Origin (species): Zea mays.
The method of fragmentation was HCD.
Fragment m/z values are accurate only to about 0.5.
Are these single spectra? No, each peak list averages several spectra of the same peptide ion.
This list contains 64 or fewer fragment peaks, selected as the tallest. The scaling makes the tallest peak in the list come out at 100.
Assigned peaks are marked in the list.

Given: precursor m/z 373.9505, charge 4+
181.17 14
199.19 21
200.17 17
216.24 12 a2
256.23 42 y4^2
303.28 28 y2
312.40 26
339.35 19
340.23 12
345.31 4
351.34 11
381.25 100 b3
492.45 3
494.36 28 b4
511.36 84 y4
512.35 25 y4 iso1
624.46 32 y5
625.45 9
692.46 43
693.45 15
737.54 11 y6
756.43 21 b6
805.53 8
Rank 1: RSHLM(+15.99)DLLHAQR [0.99]
PTMs: oxidation on M5; Formula: C62H105N23O18S; Theoretical neutral mass: 1491.7729 Da; Matched intensity: 65%; Order not shown by the fragments: R1-H3, M5-D6, H9-A10, Q11-R12